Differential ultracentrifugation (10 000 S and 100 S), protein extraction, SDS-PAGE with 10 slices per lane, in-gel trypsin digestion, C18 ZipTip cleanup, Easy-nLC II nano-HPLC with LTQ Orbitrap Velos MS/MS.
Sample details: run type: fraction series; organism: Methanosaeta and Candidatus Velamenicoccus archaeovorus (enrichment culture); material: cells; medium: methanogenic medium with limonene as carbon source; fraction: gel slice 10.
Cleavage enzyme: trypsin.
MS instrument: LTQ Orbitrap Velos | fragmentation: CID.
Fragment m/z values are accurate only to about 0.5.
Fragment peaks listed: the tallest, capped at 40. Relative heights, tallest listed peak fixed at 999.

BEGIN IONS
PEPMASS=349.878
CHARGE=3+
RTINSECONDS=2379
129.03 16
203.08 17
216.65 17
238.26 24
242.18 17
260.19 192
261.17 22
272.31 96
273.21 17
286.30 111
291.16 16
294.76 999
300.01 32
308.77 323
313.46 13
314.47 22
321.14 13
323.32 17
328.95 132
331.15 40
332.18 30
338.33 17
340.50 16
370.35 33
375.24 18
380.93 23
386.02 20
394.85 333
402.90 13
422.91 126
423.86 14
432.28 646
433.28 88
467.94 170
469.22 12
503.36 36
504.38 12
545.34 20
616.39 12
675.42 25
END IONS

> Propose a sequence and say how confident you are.
  IKNFLGDLK (very high, 99%)

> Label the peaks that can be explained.
260.19 is y2, 432.28 is y4, 545.34 is y5, 467.94 is y8^2, 503.36 is b4, 616.39 is b5, 308.77 is b5^2, 394.85 is b7^2, 675.42 is y6-NH3, 433.28 is y4 13C, 504.38 is b4 13C

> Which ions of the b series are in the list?
b4, b5 and b7.

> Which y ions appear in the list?
y2, y4, y5 and y8.